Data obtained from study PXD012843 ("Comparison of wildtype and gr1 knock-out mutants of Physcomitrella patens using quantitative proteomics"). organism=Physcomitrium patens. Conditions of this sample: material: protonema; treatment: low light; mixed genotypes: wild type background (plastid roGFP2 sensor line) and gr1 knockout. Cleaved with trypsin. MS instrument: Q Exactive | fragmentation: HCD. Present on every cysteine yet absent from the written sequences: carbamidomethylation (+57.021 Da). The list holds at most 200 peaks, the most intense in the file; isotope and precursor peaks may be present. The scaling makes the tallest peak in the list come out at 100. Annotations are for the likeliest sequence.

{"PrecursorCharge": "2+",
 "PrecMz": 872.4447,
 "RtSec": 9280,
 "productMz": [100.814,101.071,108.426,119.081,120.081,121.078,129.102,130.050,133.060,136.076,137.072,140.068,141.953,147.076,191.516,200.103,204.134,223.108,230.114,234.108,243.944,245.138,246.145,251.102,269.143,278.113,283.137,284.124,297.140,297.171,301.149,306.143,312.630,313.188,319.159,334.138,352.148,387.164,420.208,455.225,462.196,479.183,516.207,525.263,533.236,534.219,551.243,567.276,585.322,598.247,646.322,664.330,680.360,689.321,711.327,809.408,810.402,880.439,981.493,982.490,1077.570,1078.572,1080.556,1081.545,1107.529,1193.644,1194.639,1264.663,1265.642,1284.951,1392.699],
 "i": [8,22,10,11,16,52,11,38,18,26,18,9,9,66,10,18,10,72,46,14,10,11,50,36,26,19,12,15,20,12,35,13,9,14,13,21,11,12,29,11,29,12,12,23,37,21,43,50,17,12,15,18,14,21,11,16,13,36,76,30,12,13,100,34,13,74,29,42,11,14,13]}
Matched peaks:
204.134: y2 +GK
319.159: y3 +D
420.208: y4 +T
567.276: y5 +F
680.360: y6 +I
809.408: y7 +E
880.439: y8 +A
981.493: y9 +T
1080.556: y10 +V
1193.644: y11 +I
1264.663: y12 +A
251.102: b2 +SY
352.148: b3 +T
551.243: b5 +QA
664.330: b6 +I
129.102: y1-H2O
301.149: y3-H2O
334.138: b3-H2O
462.196: b4-H2O
533.236: b5-H2O
534.219: b5-NH3
646.322: b6-H2O
223.108: a2
200.103: int QA
230.114: int TQ
313.188: int QAI
101.071: Imm-Q
120.081: Imm-F
136.076: Imm-Y
982.490: y9+i
1194.639: y11+i
Top candidate: SYTQAIVTAEIFTDGK
Estimated probability: 0.99
PTMs: none; Monoisotopic mass: 1742.8727 Da; Error: +1.2 ppm; Bond coverage: 13 of 15; Stretches of unproven order: S1-Y2, G15-K16